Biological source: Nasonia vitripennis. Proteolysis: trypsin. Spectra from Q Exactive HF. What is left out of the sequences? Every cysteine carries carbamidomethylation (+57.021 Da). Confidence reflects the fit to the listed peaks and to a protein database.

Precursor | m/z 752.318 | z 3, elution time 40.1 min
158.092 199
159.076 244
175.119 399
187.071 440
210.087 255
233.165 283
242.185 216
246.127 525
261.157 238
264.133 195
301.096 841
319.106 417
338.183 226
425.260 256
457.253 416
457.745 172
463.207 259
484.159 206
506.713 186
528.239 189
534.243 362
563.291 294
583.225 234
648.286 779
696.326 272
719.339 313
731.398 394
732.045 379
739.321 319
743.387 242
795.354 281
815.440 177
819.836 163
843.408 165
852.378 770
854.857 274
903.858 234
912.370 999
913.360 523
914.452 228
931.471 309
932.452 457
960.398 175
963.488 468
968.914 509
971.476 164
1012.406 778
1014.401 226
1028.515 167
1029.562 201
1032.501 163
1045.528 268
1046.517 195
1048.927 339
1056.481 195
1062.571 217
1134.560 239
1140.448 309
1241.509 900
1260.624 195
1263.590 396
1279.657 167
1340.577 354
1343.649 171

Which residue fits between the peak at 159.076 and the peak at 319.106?
Between the peaks lies a gap of 160.030, matching cysteine (C) with carbamidomethylation, for which the residue mass is 160.031.

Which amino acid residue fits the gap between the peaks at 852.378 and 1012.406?
Difference 160.028, in line with cysteine (C) with carbamidomethylation (residue mass 160.031).

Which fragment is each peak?
y1 175.119, y3 463.207, y4 534.243, y5 648.286, y6 795.354, y7 852.378, y8 1012.406, y8++ 506.713, y10 1241.509, y11 1340.577, y12++ 739.321, y14++ 854.857, y15++ 912.370, y16++ 968.914, y17++ 1048.927, b2 159.076, b3 319.106, b9 1014.401, y1-NH3 158.092, y15-NH3++ 903.858, y16-NH3++ 960.398, b3-H2O 301.096, DA internal 187.071, HVT internal 338.183, DACH internal 484.159

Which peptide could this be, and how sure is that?
GTCIDACHVTQCGFNAQCR
P(correct): 90%